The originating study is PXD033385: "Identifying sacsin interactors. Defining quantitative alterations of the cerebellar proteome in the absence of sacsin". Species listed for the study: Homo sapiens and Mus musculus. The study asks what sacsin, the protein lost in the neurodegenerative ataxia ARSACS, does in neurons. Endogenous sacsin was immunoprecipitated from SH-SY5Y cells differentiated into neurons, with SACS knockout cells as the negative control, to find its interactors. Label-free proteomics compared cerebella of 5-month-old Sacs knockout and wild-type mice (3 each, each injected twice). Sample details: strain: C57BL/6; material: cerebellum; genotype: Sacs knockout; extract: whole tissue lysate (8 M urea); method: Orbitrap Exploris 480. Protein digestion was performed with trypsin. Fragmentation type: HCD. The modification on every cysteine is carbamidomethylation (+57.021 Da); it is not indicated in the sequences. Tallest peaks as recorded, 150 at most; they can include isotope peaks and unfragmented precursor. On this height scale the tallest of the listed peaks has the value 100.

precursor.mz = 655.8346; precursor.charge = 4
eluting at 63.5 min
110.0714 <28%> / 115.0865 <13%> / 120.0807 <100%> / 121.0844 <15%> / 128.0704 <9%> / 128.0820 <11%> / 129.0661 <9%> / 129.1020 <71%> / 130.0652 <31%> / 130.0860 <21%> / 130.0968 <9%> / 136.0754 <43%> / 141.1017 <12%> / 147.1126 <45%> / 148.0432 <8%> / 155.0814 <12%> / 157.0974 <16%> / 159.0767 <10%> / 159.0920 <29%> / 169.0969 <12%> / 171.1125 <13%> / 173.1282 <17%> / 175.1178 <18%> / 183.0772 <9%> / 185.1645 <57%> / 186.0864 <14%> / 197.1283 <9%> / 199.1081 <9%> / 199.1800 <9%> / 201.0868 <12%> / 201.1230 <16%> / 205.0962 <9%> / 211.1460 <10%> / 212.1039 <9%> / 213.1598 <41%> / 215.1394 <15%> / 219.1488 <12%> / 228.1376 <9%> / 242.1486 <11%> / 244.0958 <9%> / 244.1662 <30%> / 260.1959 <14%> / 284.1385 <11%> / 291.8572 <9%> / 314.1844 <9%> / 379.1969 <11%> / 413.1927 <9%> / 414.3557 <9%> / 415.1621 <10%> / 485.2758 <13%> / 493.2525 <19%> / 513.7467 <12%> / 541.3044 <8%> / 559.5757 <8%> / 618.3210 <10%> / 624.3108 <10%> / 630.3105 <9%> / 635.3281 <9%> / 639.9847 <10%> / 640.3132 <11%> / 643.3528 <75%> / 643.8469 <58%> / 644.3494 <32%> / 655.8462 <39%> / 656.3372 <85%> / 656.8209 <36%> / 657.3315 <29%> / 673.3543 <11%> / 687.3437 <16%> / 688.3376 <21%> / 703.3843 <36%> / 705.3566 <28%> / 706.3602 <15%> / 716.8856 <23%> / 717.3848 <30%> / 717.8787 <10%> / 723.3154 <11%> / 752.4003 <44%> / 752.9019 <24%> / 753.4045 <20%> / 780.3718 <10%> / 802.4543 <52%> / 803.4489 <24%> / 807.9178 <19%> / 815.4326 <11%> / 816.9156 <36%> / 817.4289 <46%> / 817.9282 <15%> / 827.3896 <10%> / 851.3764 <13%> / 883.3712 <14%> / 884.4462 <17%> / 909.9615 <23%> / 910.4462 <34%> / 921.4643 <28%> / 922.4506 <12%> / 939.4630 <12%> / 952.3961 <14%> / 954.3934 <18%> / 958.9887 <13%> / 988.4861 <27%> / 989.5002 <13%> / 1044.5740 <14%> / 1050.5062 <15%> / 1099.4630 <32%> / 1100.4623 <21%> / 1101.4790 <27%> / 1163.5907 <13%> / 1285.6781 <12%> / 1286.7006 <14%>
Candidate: KFDLNSPWEAFPAYRQPPESLK, probability 90%
PTMs: none; Precursor mass error: -1.1 ppm; Matched intensity: 34%; Cleavages seen: 9 of 21; From protein: NADH dehydrogenase [ubiquinone] iron-sulfur protein 3, mitochondrial (Ndufs3, Q9DCT2); Location: 231-252; Observed mass: 2619.309 Da
Annotated peaks:
m/z 120.0807: immonium F
m/z 643.3528: y11 2+
m/z 129.1020: y1-H2O
m/z 147.1126: y1
m/z 752.4003: y13 2+
m/z 136.0754: immonium Y
m/z 816.9156: y14 2+
m/z 717.3848: y12 2+ 13C
m/z 159.0920: immonium W
m/z 705.3566: b6
m/z 988.4861: b8
m/z 752.9019: y13 2+ 13C
m/z 716.8856: y12 2+
m/z 909.9615: y15 2+
m/z 688.3376: b6-NH3
m/z 130.0860: y1-NH3
m/z 753.4045: y13 2+ 13C2
m/z 807.9178: y14-H2O 2+
m/z 687.3437: b6-H2O
m/z 706.3602: b6 13C
m/z 1050.5062: y18-NH3 2+
m/z 121.0844: immonium F 13C
m/z 260.1959: y2
m/z 1285.6781: y11
m/z 618.3210: b5